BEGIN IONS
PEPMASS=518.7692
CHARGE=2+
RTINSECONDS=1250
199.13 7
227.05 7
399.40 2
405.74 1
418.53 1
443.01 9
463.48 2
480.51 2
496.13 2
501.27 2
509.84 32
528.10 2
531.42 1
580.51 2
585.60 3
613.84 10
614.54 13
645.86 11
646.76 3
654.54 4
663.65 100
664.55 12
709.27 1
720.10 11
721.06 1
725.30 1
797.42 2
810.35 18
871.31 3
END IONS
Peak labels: a2+ at 199.13, b2+ at 227.05, prec-H2O++ at 509.84, y7+ at 810.35, b8+ at 871.31
Plausible peptides:
* ILTEDGNKF	very strong, 99%
Molecular formula: C46H73N11O16
Monoisotopic mass: 1035.5237 Da
Matched intensity: 25%
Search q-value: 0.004
Measured neutral mass: 1035.524 Da
Residues whose order the peaks leave open: T3-K8

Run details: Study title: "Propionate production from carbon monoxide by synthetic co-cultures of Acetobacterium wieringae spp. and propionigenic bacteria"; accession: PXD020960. The study covers Acetobacterium wieringae and Anaerotignum neopropionicum DSM 3847. Conditions of this sample: strain: Acetobacterium wieringae strain JM + Anaerotignum neopropionicum DSM 3847; material: cell pellet; treatment: carbon monoxide with 20 mM acetate; medium: basal medium with 1 mM formate, 0.1 g/L yeast extract, 20 mM acetate, CO/N2/CO2 (50:30:20) headspace; time: day 4; extract: SDS lysate, in-gel trypsin digest; fraction: gel slice 1. Proteins were subjected to digestion with trypsin. The peptide ions were fragmented by CID; the mass spectrometer was LTQ Orbitrap. MS2 resolution: low (0.5 m/z tolerance).